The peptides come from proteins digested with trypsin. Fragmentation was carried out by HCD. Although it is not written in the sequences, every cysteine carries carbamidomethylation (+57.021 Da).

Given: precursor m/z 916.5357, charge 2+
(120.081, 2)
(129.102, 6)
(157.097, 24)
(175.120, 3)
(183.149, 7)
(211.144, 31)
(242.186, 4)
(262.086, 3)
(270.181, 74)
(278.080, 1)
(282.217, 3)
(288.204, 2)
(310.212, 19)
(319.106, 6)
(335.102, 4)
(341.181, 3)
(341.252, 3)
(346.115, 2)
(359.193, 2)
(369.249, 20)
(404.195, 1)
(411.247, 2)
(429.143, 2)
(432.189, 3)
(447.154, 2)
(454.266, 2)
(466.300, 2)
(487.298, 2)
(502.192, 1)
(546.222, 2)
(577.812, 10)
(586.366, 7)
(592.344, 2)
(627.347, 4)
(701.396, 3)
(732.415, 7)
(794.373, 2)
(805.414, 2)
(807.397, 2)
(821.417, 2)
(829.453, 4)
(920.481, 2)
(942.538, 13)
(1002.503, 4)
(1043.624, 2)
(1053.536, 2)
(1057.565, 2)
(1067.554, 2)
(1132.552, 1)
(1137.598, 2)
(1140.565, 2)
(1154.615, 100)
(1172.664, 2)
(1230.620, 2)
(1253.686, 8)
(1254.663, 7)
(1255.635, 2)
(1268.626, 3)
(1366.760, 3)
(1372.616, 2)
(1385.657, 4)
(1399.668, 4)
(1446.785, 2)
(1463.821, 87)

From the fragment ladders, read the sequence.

The precursor ion (m/z 916.5357, charge 2+) has a neutral mass of 1831.057 Da.

The y series is read from the C-terminus and starts from water plus a proton (19.018):
y1 175.120: +156.102 = R
y2 288.204: +113.084 = L/I
y4 487.298: +199.094 = a gap (could be A + Q, in either order)
y5 586.366: +99.068 = V
y6 701.396: +115.030 = D
y7 829.453: +128.057 = Q
y8 942.538: +113.085 = L/I
y9 1057.565: +115.027 = D
y10 1154.615: +97.050 = P
y11 1253.686: +99.071 = V
y12 1366.760: +113.074 = L/I
y13 1463.821: +97.061 = P
Remainder from the last y ion to MH+: 368.24 = a stretch that the mass alone does not identify

b ions: N-terminus first, starting mass one proton (1.007):
b ion 157.097: +156.090 = a gap (could be R, or G + V, in either order)
b ion 270.181: +113.084 = L/I
b ion 369.249: +99.068 = V
b ion 466.300: +97.051 = P

Partial sequence: [156.090]LVPLVPDLQDV[199.094]LR. Read L as L or I.

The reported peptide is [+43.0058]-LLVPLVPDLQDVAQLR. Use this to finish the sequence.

156.090 Da is [+43.0058]-L, whose residues add up to 156.090.
199.094 Da is AQ, whose residues add up to 199.096.
Total: 1831.057 Da calculated, 1831.057 Da from the precursor.

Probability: 0.99
Annotated peaks: {"y10": 1154.615, "y13": 1463.821, "b2": 270.181, "int PL": 211.144, "b1": 157.097, "b3": 369.249, "int LVP": 310.212, "y8": 942.538, "y10 2+": 577.812, "y11": 1253.686, "y13 2+": 732.415, "y5": 586.366, "int PL-CO": 183.149, "a1": 129.102, "y11 2+": 627.347, "a2": 242.186, "y7": 829.453, "y1": 175.120, "y12": 1366.760, "y6": 701.396, "a3": 341.252, "b4": 466.300, "y4": 487.298, "y9": 1057.565, "y2": 288.204, "y10-NH3": 1137.598, "y13-NH3": 1446.785}